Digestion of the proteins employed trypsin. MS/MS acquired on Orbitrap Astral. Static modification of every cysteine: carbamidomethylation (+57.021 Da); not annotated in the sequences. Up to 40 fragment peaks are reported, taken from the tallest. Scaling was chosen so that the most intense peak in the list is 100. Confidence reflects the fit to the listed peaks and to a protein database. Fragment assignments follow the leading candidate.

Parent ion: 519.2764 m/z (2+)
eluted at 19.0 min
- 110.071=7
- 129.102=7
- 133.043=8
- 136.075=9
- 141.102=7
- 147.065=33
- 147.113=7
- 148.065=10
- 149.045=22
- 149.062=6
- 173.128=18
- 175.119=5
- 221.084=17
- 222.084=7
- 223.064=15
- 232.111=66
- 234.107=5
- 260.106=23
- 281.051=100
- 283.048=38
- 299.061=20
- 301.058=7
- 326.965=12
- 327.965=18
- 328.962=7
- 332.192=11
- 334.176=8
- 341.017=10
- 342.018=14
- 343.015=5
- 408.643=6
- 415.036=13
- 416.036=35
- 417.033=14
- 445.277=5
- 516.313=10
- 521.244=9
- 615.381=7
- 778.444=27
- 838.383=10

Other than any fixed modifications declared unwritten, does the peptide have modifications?
Nope.

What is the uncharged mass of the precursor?
Taking the proton mass 1.00728 off the m/z and then multiplying by 2 gives 1036.538 Da.

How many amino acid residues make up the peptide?
It has 9 residues.

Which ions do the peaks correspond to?
- 147.113: y_1
- 332.192: y_3
- 445.277: y_4
- 516.313: y_5
- 615.381: y_6
- 778.444: y_7
- 260.106: b_2
- 129.102: y_1-H2O
- 133.043: a_1
- 232.111: a_2
- 334.176: internal YVA
- 136.075: Imm-Y

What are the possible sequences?
#1 CVYVAIGQK | 99%

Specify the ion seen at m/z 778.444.
m/z: 778.444 | Ion: y_7 | Description: the last 7 residues (YVAIGQK), charge 1+

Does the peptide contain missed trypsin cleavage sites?
No missed cleavages.

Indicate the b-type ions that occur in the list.
b2.